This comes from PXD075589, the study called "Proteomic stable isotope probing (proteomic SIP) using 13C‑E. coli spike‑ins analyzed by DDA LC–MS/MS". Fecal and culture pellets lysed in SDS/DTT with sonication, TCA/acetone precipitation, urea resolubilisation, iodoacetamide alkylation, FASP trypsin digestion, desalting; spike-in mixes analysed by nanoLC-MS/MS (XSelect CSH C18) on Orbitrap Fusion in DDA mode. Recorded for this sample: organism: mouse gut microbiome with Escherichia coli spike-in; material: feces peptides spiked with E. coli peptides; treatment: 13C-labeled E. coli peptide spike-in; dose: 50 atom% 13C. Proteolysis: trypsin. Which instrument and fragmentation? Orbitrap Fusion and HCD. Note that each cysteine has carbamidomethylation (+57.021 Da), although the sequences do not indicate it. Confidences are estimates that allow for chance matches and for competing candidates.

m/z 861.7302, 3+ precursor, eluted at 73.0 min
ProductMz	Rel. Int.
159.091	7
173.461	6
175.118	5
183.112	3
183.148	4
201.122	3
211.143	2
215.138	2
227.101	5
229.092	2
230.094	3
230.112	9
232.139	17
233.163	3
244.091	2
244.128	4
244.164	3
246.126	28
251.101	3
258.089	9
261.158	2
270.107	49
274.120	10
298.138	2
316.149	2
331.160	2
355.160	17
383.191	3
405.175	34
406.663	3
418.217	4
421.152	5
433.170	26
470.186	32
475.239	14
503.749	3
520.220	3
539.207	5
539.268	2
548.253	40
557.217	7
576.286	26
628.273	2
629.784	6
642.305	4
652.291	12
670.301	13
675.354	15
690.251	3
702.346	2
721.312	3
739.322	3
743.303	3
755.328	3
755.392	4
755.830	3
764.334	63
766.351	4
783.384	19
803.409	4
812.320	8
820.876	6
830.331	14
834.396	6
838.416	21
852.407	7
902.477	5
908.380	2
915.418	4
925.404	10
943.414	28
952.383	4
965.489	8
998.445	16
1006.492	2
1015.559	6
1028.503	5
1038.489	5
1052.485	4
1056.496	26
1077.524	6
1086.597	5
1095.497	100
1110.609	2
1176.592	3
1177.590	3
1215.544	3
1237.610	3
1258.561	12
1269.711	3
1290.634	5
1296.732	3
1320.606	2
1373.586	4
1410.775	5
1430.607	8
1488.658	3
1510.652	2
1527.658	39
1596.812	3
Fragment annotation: 175.118 -> y1; 232.139 -> y2; 418.217 -> y3; 475.239 -> y4; 576.286 -> y5; 675.354 -> y6; 838.416 -> y7; 998.445 -> y8; 1095.497 -> y9; 548.253 -> y9 2+; 1258.561 -> y10; 629.784 -> y10 2+; 1373.586 -> y11; 1430.607 -> y12; 1527.658 -> y13; 764.334 -> y13 2+; 820.876 -> y14 2+; 274.120 -> b2; 628.273 -> b5; 743.303 -> b6; 830.331 -> b7; 943.414 -> b8; 1056.496 -> b9; 1488.658 -> b13; 755.328 -> y13-H2O 2+; 812.320 -> b7-H2O; 925.404 -> b8-H2O; 1038.489 -> b9-H2O; 246.126 -> a2; 915.418 -> a8; 1028.503 -> a9; 183.112 -> int. SL-H2O; 183.148 -> int. IP-CO; 201.122 -> int. SL; 211.143 -> int. IP; 227.101 -> int. PE; 230.094 -> int. PC-CO; 244.091 -> int. QD; 258.089 -> int. PC; 270.107 -> int. PGD; 298.138 -> int. DSL-H2O; 316.149 -> int. DSL; 355.160 -> int. PEQ; 383.191 -> int. LPGD; 421.152 -> int. YPC; 433.170 -> int. PGDY; 470.186 -> int. PEQD; 520.220 -> int. PCYV; 557.217 -> int. PEQDS; 670.301 -> int. PEQDSL; 690.251 -> int. PGDYPC; 159.091 -> immonium W; 755.830 -> y13-H2O 2+ M+1
Ranking:
  CIPEQDSLLPGDYPCYVTGWGR: 99%
Mods: only the fixed ones
Formula: C114H167N29O36S2
Intensity explained: 77%
Bond coverage: 18 of 21
Termini: one end was not made by the enzyme
Order not shown by the fragments: C1-I2, P3-Q5